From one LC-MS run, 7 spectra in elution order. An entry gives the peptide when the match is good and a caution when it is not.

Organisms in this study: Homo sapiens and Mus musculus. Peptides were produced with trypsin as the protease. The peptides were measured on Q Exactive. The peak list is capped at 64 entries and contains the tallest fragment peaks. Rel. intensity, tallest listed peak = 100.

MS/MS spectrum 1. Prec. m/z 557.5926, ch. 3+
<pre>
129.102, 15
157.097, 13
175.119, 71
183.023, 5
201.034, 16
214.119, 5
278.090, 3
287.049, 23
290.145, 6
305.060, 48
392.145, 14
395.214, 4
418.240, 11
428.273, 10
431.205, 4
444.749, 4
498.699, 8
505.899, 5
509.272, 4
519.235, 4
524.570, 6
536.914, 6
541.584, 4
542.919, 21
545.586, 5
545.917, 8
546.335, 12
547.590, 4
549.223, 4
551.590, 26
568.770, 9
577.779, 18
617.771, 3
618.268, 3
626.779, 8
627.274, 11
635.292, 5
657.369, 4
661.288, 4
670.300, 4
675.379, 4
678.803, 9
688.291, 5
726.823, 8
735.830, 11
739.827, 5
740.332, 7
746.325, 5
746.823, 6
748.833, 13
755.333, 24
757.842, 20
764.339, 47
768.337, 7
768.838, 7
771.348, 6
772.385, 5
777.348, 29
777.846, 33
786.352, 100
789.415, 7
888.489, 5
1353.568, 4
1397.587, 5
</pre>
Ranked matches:
1) VGGTSDVEVNEKKDR plus a calcium ion in place of two protons (+37.947 Da), site not determined, probability 0.90
Peak identities:
<pre>
129.102, 15 "a_2"
157.097, 13 "b_2"
175.119, 71 "y_1"
183.023, 5 "?"
201.034, 16 "?"
214.119, 5 "b_3"
278.090, 3 "?"
287.049, 23 "?"
290.145, 6 "y_2"
305.060, 48 "?"
392.145, 14 "?"
395.214, 4 "y_6++"
418.240, 11 "y_3"
428.273, 10 "?"
431.205, 4 "?"
444.749, 4 "y_7++"
498.699, 8 "?"
505.899, 5 "?"
509.272, 4 "?"
519.235, 4 "y_8-H2O++"
524.570, 6 "y_14+++"
536.914, 6 "?"
541.584, 4 "?"
542.919, 21 "?"
545.586, 5 "?"
545.917, 8 "?"
546.335, 12 "y_4"
547.590, 4 "?"
549.223, 4 "?"
551.590, 26 "precursor-H2O+++"
568.770, 9 "y_9-H2O++"
577.779, 18 "y_9++"
617.771, 3 "?"
618.268, 3 "b_12-H2O++"
626.779, 8 "y_10-NH3++"
627.274, 11 "b_12++"
635.292, 5 "y_10++"
657.369, 4 "y_5-H2O"
661.288, 4 "?"
670.300, 4 "y_11-NH3++"
675.379, 4 "y_5"
678.803, 9 "y_11++"
688.291, 5 "?"
726.823, 8 "?"
735.830, 11 "?"
739.827, 5 "b_14-H2O++"
740.332, 7 "b_14-H2O++ isotope"
746.325, 5 "?"
746.823, 6 "?"
748.833, 13 "b_14++"
755.333, 24 "?"
757.842, 20 "y_13++"
764.339, 47 "?"
768.337, 7 "?"
768.838, 7 "?"
771.348, 6 "?"
772.385, 5 "?"
777.348, 29 "y_14-H2O++"
777.846, 33 "y_14-NH3++"
786.352, 100 "y_14++"
789.415, 7 "y_6"
888.489, 5 "y_7"
1353.568, 4 "?"
1397.587, 5 "?"
</pre>

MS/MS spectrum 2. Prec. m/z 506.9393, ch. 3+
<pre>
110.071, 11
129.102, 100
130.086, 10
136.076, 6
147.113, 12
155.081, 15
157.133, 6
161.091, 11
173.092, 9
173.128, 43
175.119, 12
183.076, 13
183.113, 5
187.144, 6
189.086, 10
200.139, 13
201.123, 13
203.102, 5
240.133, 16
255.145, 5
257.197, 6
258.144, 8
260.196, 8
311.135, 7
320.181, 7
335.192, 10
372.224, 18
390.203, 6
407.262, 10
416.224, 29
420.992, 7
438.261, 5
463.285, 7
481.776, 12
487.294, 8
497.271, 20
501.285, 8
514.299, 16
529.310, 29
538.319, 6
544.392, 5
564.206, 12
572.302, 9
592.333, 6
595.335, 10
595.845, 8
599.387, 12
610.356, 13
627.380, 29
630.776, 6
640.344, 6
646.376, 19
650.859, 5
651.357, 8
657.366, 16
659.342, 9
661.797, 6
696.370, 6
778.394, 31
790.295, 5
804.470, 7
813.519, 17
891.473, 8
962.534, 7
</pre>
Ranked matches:
1) EAQNLSAMEIRKK selected as M+1, probability 0.75
2) EAQN[Deamidated]LSAMEIRKK, probability 0.10
The 1 Da shift has two readings: isotope or deamidation.
Peak identities (best match):
<pre>
110.071, 11 "?"
129.102, 100 "y_1-H2O"
130.086, 10 "y_1-NH3"
136.076, 6 "?"
147.113, 12 "y_1"
155.081, 15 "?"
157.133, 6 "?"
161.091, 11 "?"
173.092, 9 "a_2"
173.128, 43 "?"
175.119, 12 "?"
183.076, 13 "b_2-H2O"
183.113, 5 "?"
187.144, 6 "?"
189.086, 10 "?"
200.139, 13 "?"
201.123, 13 "?"
203.102, 5 "?"
240.133, 16 "?"
255.145, 5 "?"
257.197, 6 "y_2-H2O"
258.144, 8 "?"
260.196, 8 "?"
311.135, 7 "b_3-H2O"
320.181, 7 "?"
335.192, 10 "?"
372.224, 18 "?"
390.203, 6 "?"
407.262, 10 "?"
416.224, 29 "?"
420.992, 7 "?"
438.261, 5 "y_7++"
463.285, 7 "?"
481.776, 12 "y_8++"
487.294, 8 "?"
497.271, 20 "?"
501.285, 8 "?"
514.299, 16 "?"
529.310, 29 "y_9-H2O++"
538.319, 6 "y_9++"
544.392, 5 "y_4"
564.206, 12 "?"
572.302, 9 "?"
592.333, 6 "?"
595.335, 10 "y_10++"
595.845, 8 "?"
599.387, 12 "?"
610.356, 13 "?"
627.380, 29 "?"
630.776, 6 "?"
640.344, 6 "?"
646.376, 19 "?"
650.859, 5 "y_11-NH3++"
651.357, 8 "y_11-NH3++ isotope"
657.366, 16 "?"
659.342, 9 "?"
661.797, 6 "?"
696.370, 6 "?"
778.394, 31 "?"
790.295, 5 "?"
804.470, 7 "y_6"
813.519, 17 "?"
891.473, 8 "?"
962.534, 7 "y_8"
</pre>

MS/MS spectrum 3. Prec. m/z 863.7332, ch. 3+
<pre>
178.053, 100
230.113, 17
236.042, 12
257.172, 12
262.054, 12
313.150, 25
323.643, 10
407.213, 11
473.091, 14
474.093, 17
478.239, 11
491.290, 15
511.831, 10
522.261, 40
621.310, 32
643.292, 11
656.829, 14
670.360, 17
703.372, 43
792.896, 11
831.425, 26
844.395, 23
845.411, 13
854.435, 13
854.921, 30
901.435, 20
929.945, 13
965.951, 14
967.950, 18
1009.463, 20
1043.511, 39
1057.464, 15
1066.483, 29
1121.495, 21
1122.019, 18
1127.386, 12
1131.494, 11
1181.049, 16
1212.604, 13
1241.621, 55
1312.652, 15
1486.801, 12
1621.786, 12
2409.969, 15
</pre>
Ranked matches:
1) ATTQNSEIC[Carbamidomethyl]SGQAPTPDQPDTSKR, probability 0.90
Peak identities:
<pre>
178.053, 100 "?"
230.113, 17 "?"
236.042, 12 "?"
257.172, 12 "?"
262.054, 12 "?"
313.150, 25 "?"
323.643, 10 "?"
407.213, 11 "y_7-H2O++"
473.091, 14 "?"
474.093, 17 "?"
478.239, 11 "?"
491.290, 15 "y_4"
511.831, 10 "?"
522.261, 40 "y_9++"
621.310, 32 "y_11++"
643.292, 11 "?"
656.829, 14 "y_12++"
670.360, 17 "?"
703.372, 43 "y_6"
792.896, 11 "y_15++"
831.425, 26 "y_7"
844.395, 23 "?"
845.411, 13 "b_8"
854.435, 13 "?"
854.921, 30 "?"
901.435, 20 "?"
929.945, 13 "?"
965.951, 14 "?"
967.950, 18 "?"
1009.463, 20 "?"
1043.511, 39 "y_9"
1057.464, 15 "?"
1066.483, 29 "?"
1121.495, 21 "?"
1122.019, 18 "?"
1127.386, 12 "?"
1131.494, 11 "b_11-H2O"
1181.049, 16 "?"
1212.604, 13 "?"
1241.621, 55 "y_11"
1312.652, 15 "y_12"
1486.801, 12 "?"
1621.786, 12 "?"
2409.969, 15 "?"
</pre>

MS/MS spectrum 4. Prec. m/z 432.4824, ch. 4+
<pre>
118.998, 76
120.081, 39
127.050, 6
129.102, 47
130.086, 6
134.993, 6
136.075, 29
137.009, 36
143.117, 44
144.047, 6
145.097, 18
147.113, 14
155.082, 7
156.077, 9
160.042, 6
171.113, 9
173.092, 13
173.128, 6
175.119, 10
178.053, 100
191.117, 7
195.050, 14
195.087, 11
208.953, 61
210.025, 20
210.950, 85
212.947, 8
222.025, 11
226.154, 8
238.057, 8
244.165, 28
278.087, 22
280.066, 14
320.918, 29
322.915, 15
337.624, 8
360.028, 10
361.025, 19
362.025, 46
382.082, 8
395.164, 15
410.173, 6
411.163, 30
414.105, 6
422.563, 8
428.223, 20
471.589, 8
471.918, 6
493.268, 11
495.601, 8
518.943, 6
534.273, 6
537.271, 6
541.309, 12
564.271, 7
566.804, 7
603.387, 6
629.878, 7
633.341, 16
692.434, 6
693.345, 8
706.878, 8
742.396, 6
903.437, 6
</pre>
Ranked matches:
1) ATAAFGHVQRAEMLPK, probability 0.90
Peak identities:
<pre>
118.998, 76 "?"
120.081, 39 "imm(F)"
127.050, 6 "?"
129.102, 47 "y_1-H2O"
130.086, 6 "y_1-NH3"
134.993, 6 "?"
136.075, 29 "?"
137.009, 36 "?"
143.117, 44 "?"
144.047, 6 "?"
145.097, 18 "a_2"
147.113, 14 "y_1"
155.082, 7 "b_2-H2O"
156.077, 9 "?"
160.042, 6 "?"
171.113, 9 "?"
173.092, 13 "b_2"
173.128, 6 "?"
175.119, 10 "?"
178.053, 100 "?"
191.117, 7 "?"
195.050, 14 "?"
195.087, 11 "?"
208.953, 61 "?"
210.025, 20 "?"
210.950, 85 "?"
212.947, 8 "?"
222.025, 11 "?"
226.154, 8 "y_2-H2O"
238.057, 8 "?"
244.165, 28 "y_2"
278.087, 22 "?"
280.066, 14 "?"
320.918, 29 "?"
322.915, 15 "?"
337.624, 8 "?"
360.028, 10 "?"
361.025, 19 "?"
362.025, 46 "?"
382.082, 8 "?"
395.164, 15 "?"
410.173, 6 "?"
411.163, 30 "?"
414.105, 6 "?"
422.563, 8 "y_11+++"
428.223, 20 "precursor-NH3++++"
471.589, 8 "y_12+++"
471.918, 6 "?"
493.268, 11 "?"
495.601, 8 "?"
518.943, 6 "y_14+++"
534.273, 6 "?"
537.271, 6 "?"
541.309, 12 "?"
564.271, 7 "?"
566.804, 7 "?"
603.387, 6 "?"
629.878, 7 "?"
633.341, 16 "y_11++"
692.434, 6 "?"
693.345, 8 "?"
706.878, 8 "y_12++"
742.396, 6 "y_13++"
903.437, 6 "?"
</pre>

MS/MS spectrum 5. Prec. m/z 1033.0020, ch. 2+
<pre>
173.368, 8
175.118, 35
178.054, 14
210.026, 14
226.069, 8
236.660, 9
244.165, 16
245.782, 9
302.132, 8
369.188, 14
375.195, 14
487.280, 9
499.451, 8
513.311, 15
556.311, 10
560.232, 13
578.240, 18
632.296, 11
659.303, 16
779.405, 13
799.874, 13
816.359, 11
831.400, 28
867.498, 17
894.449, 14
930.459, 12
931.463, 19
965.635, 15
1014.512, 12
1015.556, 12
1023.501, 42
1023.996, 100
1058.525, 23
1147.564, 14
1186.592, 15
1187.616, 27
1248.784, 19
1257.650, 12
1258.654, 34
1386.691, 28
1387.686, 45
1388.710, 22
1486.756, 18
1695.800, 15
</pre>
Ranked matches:
1) EFTEAVEAKQ[Deamidated]VAQQEAER selected as M+1, probability 0.55
2) EFTEAVEAKQVAQQEAER selected as M+2, probability 0.35
The 1 Da shift has two readings: isotope or deamidation.
Peak identities (best match):
<pre>
173.368, 8 "?"
175.118, 35 "y_1"
178.054, 14 "?"
210.026, 14 "?"
226.069, 8 "?"
236.660, 9 "?"
244.165, 16 "?"
245.782, 9 "?"
302.132, 8 "?"
369.188, 14 "?"
375.195, 14 "y_3"
487.280, 9 "?"
499.451, 8 "?"
513.311, 15 "?"
556.311, 10 "?"
560.232, 13 "b_5-H2O"
578.240, 18 "b_5"
632.296, 11 "y_5"
659.303, 16 "b_6-H2O"
779.405, 13 "y_14++"
799.874, 13 "?"
816.359, 11 "?"
831.400, 28 "y_7"
867.498, 17 "?"
894.449, 14 "y_16++"
930.459, 12 "y_8"
931.463, 19 "y_8 isotope"
965.635, 15 "?"
1014.512, 12 "?"
1015.556, 12 "?"
1023.501, 42 "precursor-H2O++"
1023.996, 100 "precursor-NH3++"
1058.525, 23 "?"
1147.564, 14 "?"
1186.592, 15 "?"
1187.616, 27 "y_10"
1248.784, 19 "?"
1257.650, 12 "?"
1258.654, 34 "y_11"
1386.691, 28 "?"
1387.686, 45 "y_12"
1388.710, 22 "?"
1486.756, 18 "y_13"
1695.800, 15 "?"
</pre>

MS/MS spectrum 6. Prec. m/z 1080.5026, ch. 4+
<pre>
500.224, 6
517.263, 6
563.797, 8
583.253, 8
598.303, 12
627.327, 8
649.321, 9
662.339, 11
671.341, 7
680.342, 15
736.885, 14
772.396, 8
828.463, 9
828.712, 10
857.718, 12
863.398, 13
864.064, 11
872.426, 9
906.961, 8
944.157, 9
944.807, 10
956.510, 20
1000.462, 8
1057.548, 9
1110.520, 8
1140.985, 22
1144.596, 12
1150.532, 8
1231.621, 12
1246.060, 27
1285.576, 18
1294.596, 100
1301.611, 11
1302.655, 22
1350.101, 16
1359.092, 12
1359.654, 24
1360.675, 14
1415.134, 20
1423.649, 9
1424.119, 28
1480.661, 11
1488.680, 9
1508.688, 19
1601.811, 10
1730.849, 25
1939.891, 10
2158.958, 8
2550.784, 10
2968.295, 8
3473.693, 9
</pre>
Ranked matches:
1) LAGSTRELQTSSAGLEEPPLPEDHQEEDDNLQRQQQGQS selected as M+1, probability 0.90
Peak identities:
<pre>
500.224, 6 "?"
517.263, 6 "?"
563.797, 8 "b_11-H2O++"
583.253, 8 "?"
598.303, 12 "?"
627.327, 8 "?"
649.321, 9 "internal PPLPED"
662.339, 11 "?"
671.341, 7 "b_14-H2O++"
680.342, 15 "b_14++"
736.885, 14 "b_15++"
772.396, 8 "?"
828.463, 9 "b_8"
828.712, 10 "?"
857.718, 12 "?"
863.398, 13 "y_22+++"
864.064, 11 "?"
872.426, 9 "?"
906.961, 8 "?"
944.157, 9 "?"
944.807, 10 "?"
956.510, 20 "b_9"
1000.462, 8 "?"
1057.548, 9 "b_10"
1110.520, 8 "?"
1140.985, 22 "y_19++"
1144.596, 12 "b_11"
1150.532, 8 "?"
1231.621, 12 "b_12"
1246.060, 27 "y_21++"
1285.576, 18 "y_22-H2O++"
1294.596, 100 "y_22++"
1301.611, 11 "y_11"
1302.655, 22 "b_13"
1350.101, 16 "y_23-H2O++"
1359.092, 12 "y_23++"
1359.654, 24 "y_36+++"
1360.675, 14 "?"
1415.134, 20 "y_24-NH3++"
1423.649, 9 "y_24++"
1424.119, 28 "?"
1480.661, 11 "?"
1488.680, 9 "?"
1508.688, 19 "y_26++"
1601.811, 10 "b_16"
1730.849, 25 "b_17"
1939.891, 10 "?"
2158.958, 8 "?"
2550.784, 10 "?"
2968.295, 8 "?"
3473.693, 9 "?"
</pre>

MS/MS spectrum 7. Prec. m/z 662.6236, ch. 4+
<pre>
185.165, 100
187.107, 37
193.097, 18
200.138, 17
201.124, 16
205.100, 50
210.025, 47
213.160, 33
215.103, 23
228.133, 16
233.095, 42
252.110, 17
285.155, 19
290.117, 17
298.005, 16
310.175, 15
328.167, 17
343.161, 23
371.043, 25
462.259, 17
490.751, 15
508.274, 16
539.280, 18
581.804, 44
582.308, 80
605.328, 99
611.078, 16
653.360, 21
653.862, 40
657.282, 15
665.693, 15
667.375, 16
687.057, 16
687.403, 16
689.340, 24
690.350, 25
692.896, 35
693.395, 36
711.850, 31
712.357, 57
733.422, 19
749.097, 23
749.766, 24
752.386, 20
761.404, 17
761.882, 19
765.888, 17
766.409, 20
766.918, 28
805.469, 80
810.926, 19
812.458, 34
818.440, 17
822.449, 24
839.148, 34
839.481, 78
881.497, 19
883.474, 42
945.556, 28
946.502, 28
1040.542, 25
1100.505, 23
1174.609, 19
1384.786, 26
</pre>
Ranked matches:
1) MTGLNLQKTFKPAIQELKPPTYK selected as M+1, probability 0.90
Peak identities:
<pre>
185.165, 100 "?"
187.107, 37 "?"
193.097, 18 "?"
200.138, 17 "?"
201.124, 16 "?"
205.100, 50 "a_2"
210.025, 47 "?"
213.160, 33 "?"
215.103, 23 "?"
228.133, 16 "?"
233.095, 42 "b_2"
252.110, 17 "?"
285.155, 19 "internal GLN"
290.117, 17 "b_3"
298.005, 16 "?"
310.175, 15 "y_2"
328.167, 17 "?"
343.161, 23 "?"
371.043, 25 "?"
462.259, 17 "y_12+++"
490.751, 15 "?"
508.274, 16 "y_4"
539.280, 18 "internal PAIQE"
581.804, 44 "?"
582.308, 80 "?"
605.328, 99 "y_5"
611.078, 16 "?"
653.360, 21 "?"
653.862, 40 "?"
657.282, 15 "?"
665.693, 15 "?"
667.375, 16 "?"
687.057, 16 "?"
687.403, 16 "?"
689.340, 24 "?"
690.350, 25 "?"
692.896, 35 "y_12++"
693.395, 36 "y_12++ isotope"
711.850, 31 "?"
712.357, 57 "?"
733.422, 19 "y_6"
749.097, 23 "?"
749.766, 24 "?"
752.386, 20 "?"
761.404, 17 "?"
761.882, 19 "?"
765.888, 17 "?"
766.409, 20 "?"
766.918, 28 "?"
805.469, 80 "y_21+++"
810.926, 19 "?"
812.458, 34 "?"
818.440, 17 "?"
822.449, 24 "?"
839.148, 34 "y_22+++"
839.481, 78 "y_22+++ isotope"
881.497, 19 "?"
883.474, 42 "?"
945.556, 28 "?"
946.502, 28 "?"
1040.542, 25 "?"
1100.505, 23 "?"
1174.609, 19 "?"
1384.786, 26 "y_12"
</pre>